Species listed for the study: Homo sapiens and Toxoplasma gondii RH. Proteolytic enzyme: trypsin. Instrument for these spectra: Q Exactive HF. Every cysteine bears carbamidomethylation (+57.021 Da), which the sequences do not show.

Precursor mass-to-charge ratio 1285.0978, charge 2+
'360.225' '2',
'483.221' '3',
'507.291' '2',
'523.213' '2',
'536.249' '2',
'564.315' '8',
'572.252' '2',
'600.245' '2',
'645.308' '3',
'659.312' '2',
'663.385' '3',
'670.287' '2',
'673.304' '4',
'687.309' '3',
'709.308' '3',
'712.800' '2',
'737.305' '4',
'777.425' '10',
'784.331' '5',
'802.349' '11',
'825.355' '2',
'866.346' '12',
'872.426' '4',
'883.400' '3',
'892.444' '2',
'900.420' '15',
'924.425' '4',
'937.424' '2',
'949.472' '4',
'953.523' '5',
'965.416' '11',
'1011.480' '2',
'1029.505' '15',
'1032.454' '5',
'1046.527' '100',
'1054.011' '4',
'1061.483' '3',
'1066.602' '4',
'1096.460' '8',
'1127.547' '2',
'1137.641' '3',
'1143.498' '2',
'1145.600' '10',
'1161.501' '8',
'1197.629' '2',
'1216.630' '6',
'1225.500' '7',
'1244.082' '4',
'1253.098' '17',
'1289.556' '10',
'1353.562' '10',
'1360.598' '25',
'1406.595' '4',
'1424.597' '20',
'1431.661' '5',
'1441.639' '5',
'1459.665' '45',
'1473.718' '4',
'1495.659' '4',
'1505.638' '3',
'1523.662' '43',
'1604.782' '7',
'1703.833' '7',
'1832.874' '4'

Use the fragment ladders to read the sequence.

From precursor m/z 1285.0978 and charge 2+, the neutral mass comes to 2568.181 Da.

y-ion series, C-terminus onward, starting at 19.018 (water plus a proton):
y ion 360.225: +341.207 = a stretch that the mass alone does not identify
y ion 507.291: +147.066 = F
y ion 564.315: +57.024 = G
y ion 663.385: +99.070 = V
y ion 777.425: +114.040 = N
y ion 892.444: +115.019 = D
y ion 949.472: +57.028 = G
y ion 1046.527: +97.055 = P
y ion 1145.600: +99.073 = V
y ion 1216.630: +71.030 = A
y ion 1473.718: +257.088 = possibly C(+57.02) + P, or E + Q
y ion 1703.833: +230.115 = possibly M + V
y ion 1832.874: +129.041 = E
Last y ion to MH+: 736.31 = a stretch that the mass alone does not identify

b ions: N-terminus first, starting mass one proton (1.007):
b ion 600.245: +599.238 = a stretch that the mass alone does not identify
b ion 737.305: +137.060 = H
b ion 866.346: +129.041 = E
b ion 965.416: +99.070 = V
b ion 1096.460: +131.044 = M
b ion 1225.500: +129.040 = E
b ion 1353.562: +128.062 = Q
b ion 1424.597: +71.035 = A
b ion 1523.662: +99.065 = V

The steps fix [gap 599.238]HEVMEQAVPGDNVGF[gap 341.207], where a mass stands for residues that they leave open.

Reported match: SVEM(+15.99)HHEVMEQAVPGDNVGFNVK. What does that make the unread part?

599.238 = SVEM(+15.99)H (calculated 599.237)
341.207 = NVK (calculated 341.206)
Its calculated mass is 2568.174 Da, and the precursor gives 2568.181.

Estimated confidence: very high, 99%
Ion assignments: {"360.225": "y3+", "507.291": "y4+", "564.315": "y5+", "663.385": "y6+", "777.425": "y7+", "892.444": "y8+", "949.472": "y9+", "1046.527": "y10+", "1145.600": "y11+", "1216.630": "y12+", "1473.718": "y14+", "1604.782": "y15+", "1703.833": "y16+", "1832.874": "y17+", "1054.011": "y19++", "600.245": "b5+", "737.305": "b6+", "866.346": "b7+", "965.416": "b8+", "1096.460": "b9+", "1225.500": "b10+", "1353.562": "b11+", "1424.597": "b12+", "712.800": "b12++", "1523.662": "b13+", "1029.505": "y10-NH3+", "536.249": "b5-CH4SO+", "673.304": "b6-CH4SO+", "1032.454": "b9-CH4SO+", "1161.501": "b10-CH4SO+", "1289.556": "b11-CH4SO+", "1360.598": "b12-CH4SO+", "1406.595": "b12-H2O+", "1459.665": "b13-CH4SO+", "1505.638": "b13-H2O+", "802.349": "b14-NH3++", "572.252": "a5+", "709.308": "a6+", "937.424": "a8+", "1495.659": "a13+", "1253.098": "parent-CH4SO++", "483.221": "internal PGDNV"}